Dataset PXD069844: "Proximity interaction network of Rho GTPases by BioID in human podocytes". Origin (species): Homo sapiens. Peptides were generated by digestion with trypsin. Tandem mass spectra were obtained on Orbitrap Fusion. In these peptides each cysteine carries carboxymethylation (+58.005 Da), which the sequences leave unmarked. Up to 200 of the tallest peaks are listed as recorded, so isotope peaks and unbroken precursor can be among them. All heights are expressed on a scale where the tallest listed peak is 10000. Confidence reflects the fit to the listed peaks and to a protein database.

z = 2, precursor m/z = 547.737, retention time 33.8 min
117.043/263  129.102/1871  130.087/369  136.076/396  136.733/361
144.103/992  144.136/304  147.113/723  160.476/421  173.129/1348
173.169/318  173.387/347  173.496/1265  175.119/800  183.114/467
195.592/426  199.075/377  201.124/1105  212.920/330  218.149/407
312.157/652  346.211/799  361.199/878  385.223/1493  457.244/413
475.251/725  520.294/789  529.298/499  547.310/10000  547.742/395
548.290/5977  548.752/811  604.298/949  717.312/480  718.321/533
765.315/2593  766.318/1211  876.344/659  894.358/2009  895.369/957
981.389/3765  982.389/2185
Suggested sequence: LSECEEQAK [99%]
Mods: only the fixed ones
Intensity explained: 46%
From protein: Staphylococcal nuclease domain-containing protein 1 (SND1, Q7KZF4)
Location: 149-157
Explained peaks: 147.113 -> y1 | 218.149 -> y2 | 346.211 -> y3 | 475.251 -> y4 | 604.298 -> y5 | 765.315 -> y6 | 894.358 -> y7 | 981.389 -> y8 | 201.124 -> b2 | 129.102 -> y1-H2O | 130.087 -> y1-NH3 | 457.244 -> y4-H2O | 876.344 -> y7-H2O | 183.114 -> b2-H2O | 312.157 -> b3-H2O | 173.129 -> a2 | 547.742 -> precursor++ | 766.318 -> y6 M+1 | 895.369 -> y7 M+1 | 982.389 -> y8 M+1